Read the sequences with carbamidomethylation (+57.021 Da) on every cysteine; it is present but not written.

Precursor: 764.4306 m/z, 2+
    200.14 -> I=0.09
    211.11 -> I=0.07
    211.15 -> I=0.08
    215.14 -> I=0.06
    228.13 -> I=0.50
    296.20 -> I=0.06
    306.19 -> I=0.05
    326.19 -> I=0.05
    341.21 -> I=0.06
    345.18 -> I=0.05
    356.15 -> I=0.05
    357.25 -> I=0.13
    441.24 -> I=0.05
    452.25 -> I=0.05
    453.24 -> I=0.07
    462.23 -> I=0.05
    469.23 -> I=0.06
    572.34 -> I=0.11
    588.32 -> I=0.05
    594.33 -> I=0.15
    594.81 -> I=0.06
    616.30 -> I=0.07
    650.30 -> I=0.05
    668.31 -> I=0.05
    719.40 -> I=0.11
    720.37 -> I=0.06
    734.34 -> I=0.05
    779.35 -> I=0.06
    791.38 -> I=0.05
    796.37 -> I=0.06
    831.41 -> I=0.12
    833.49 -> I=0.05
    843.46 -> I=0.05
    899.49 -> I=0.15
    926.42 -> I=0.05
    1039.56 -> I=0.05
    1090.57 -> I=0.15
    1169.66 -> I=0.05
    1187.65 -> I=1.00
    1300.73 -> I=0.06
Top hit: LNIPGSNLFSQPIK
Certainty: 0.90
Chemical formula: C70H114N18O20; Precursor error: +0.6 ppm; Precursor neutral mass: 1526.847 Da
Fragment annotation:
    200.14 -> I=0.09 a2
    211.11 -> I=0.07 b2-NH3
    211.15 -> I=0.08 ?
    215.14 -> I=0.06 ?
    228.13 -> I=0.50 b2
    296.20 -> I=0.06 ?
    306.19 -> I=0.05 ?
    326.19 -> I=0.05 ?
    341.21 -> I=0.06 ?
    345.18 -> I=0.05 ?
    356.15 -> I=0.05 ?
    357.25 -> I=0.13 y3
    441.24 -> I=0.05 ?
    452.25 -> I=0.05 ?
    453.24 -> I=0.07 ?
    462.23 -> I=0.05 ?
    469.23 -> I=0.06 ?
    572.34 -> I=0.11 y5
    588.32 -> I=0.05 ?
    594.33 -> I=0.15 y11++
    594.81 -> I=0.06 ?
    616.30 -> I=0.07 ?
    650.30 -> I=0.05 ?
    668.31 -> I=0.05 ?
    719.40 -> I=0.11 y6
    720.37 -> I=0.06 ?
    734.34 -> I=0.05 ?
    779.35 -> I=0.06 ?
    791.38 -> I=0.05 ?
    796.37 -> I=0.06 ?
    831.41 -> I=0.12 ?
    833.49 -> I=0.05 ?
    843.46 -> I=0.05 ?
    899.49 -> I=0.15 ?
    926.42 -> I=0.05 ?
    1039.56 -> I=0.05 ?
    1090.57 -> I=0.15 y10
    1169.66 -> I=0.05 ?
    1187.65 -> I=1.00 y11
    1300.73 -> I=0.06 y12

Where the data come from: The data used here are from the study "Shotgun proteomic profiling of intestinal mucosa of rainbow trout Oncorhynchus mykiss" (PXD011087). Organism: Oncorhynchus mykiss. Digestion protease: trypsin. MS instrument: TripleTOF 5600.